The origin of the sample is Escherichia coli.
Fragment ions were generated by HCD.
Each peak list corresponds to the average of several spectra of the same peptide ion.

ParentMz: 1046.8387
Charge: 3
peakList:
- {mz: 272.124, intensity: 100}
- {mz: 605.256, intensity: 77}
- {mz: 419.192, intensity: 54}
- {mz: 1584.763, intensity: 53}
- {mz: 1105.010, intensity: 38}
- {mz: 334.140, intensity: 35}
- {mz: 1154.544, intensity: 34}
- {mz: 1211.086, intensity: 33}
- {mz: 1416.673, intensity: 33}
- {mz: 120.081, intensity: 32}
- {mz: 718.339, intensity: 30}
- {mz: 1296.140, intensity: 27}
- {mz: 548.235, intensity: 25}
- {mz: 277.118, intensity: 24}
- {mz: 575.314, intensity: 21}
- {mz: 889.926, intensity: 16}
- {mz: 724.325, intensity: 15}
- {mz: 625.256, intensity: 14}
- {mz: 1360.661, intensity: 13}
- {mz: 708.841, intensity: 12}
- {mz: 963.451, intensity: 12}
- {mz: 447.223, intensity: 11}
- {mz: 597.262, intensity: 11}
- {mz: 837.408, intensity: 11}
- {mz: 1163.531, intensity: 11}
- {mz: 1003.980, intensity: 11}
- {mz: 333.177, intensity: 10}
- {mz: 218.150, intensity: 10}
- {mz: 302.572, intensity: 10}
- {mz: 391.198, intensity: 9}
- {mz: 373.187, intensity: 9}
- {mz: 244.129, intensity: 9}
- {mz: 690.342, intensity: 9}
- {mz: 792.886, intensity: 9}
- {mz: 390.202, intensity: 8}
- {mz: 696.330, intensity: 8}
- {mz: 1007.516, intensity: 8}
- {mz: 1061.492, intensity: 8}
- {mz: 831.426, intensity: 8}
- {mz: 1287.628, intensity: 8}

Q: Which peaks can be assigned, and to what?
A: 272.12 -> b2, 605.26 -> b5, 419.19 -> b3, 1584.76 -> y15, 1105.01 -> y21^2, 334.14 -> FEG internal, 1154.54 -> y22^2, 1211.09 -> y23^2, 1416.67 -> y13, 120.08 -> immonium F, 718.34 -> b6, 1296.14 -> y25^2, 548.24 -> b4, 277.12 -> FE internal, 575.31 -> y5, 889.93 -> y17^2, 1360.66 -> b12, 708.84 -> y13^2, 963.45 -> y8, 447.22 -> LFEG internal, 1163.53 -> y10, 1003.98 -> y19^2, 333.18 -> y3, 218.15 -> y2, 391.20 -> a3, 244.13 -> a2, 690.34 -> y6, 792.89 -> y15^2, 390.20 -> LFE internal, 1061.49 -> y20^2, 831.43 -> b7, 1287.63 -> y25-NH3^2

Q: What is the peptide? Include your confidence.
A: {"[Carbamyl]-DLFEGLLVSDLDGHPAPGVAESWDNKDAK": "99%"}